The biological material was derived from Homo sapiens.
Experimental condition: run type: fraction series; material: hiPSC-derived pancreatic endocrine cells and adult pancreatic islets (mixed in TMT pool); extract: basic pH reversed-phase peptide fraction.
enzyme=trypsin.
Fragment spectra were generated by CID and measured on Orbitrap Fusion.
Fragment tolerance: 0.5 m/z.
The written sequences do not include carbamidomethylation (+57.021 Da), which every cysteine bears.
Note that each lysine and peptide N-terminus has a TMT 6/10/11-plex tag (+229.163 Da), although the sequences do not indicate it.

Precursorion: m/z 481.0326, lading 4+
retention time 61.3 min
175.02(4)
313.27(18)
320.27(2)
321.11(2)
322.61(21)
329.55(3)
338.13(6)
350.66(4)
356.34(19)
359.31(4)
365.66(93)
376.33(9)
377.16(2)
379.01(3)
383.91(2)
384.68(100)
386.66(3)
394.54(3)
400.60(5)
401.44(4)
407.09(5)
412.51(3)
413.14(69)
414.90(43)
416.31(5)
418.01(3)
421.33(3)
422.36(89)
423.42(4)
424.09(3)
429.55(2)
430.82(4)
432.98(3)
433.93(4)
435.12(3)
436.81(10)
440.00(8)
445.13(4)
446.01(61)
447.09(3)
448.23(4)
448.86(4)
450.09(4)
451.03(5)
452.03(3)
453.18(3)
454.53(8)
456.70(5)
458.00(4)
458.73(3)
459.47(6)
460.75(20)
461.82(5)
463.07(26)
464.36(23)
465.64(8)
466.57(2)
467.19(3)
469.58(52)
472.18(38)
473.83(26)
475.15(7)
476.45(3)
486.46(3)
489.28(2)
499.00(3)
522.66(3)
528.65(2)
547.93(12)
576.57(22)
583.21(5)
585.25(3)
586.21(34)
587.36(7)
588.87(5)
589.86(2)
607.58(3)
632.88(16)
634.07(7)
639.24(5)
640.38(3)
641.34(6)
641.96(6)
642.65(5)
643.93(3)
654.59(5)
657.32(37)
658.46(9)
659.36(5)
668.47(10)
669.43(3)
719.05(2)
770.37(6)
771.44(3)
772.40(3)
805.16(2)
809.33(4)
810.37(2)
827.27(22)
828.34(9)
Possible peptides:
#1 IKQHEGLATFYR (prob. 99%)
Modifications: only the fixed ones
Formula: C83[13C]8H143N21[15N]2O22
Precursor error: +1.3 ppm
Bond coverage: 6 of 11
Protein: 2',5'-phosphodiesterase 12 (PDE12, Q6L8Q7)
Location: 376-387
Organism: Homo sapiens
Order not fixed by the main ion series: I1-E5, T9-F10
Annotation: 175.02 is y1, 338.13 is y2, 384.68 is b6+++, 422.36 is b7+++, 446.01 is b8+++, 547.93 is b5++, 576.57 is b6++, 586.21 is y4, 587.36 is y4 iso1, 632.88 is b7++, 657.32 is y5, 658.46 is y5 iso1, 668.47 is b8++, 770.37 is y6, 771.44 is y6 iso1, 827.27 is y7